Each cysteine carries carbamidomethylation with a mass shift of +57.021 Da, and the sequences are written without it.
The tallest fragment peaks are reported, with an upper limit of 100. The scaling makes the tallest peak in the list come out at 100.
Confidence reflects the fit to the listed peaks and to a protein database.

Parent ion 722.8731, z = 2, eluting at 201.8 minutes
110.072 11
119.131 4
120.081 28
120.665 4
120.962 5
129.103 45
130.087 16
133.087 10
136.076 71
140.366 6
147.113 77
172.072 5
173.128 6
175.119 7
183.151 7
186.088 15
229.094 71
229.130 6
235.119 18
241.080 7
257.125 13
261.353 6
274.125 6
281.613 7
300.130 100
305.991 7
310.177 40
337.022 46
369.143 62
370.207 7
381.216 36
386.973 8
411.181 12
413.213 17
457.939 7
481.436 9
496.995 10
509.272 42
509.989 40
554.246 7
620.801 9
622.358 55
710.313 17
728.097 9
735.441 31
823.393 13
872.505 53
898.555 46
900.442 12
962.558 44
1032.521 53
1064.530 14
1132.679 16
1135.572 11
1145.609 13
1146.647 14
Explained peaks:
ion	m/z
y1 +K	147.113
y2 +Y	310.177
y3 +A	381.216
y5 +GA	509.272
y6 +L	622.358
y7 +I	735.441
y8 +H	872.505
y9 +C	1032.521
y10 +L	1145.609
b2 +[Carbamyl]-AG	172.072
b3 +G	229.094
b4 +A	300.130
b5 +L	413.213
b7 +CH	710.313
b8 +I	823.393
b11 +LGA	1064.530
b12 +A	1135.572
y1-H2O	129.103
y1-NH3	130.087
int GGA	186.088
int LC	274.125
int LCH	411.181
immonium H	110.072
immonium Y	136.076
Best match: [Carbamyl]-AGGALCHILGAAYK
Match confidence: 99%
Precursor error: +1.6 ppm
Backbone bonds with an ion: 11 of 13
Source protein: SWI/SNF complex subunit SMARCC1 (SMARCC1, Q92922)
Location: 114-127
Neutral mass: 1443.732 Da

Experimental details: Biological source: Homo sapiens. Experimental condition: strain: HEK293T; material: cells; method: Q Exactive, data-dependent MS/MS. Cleaved with trypsin. Frag. method: HCD.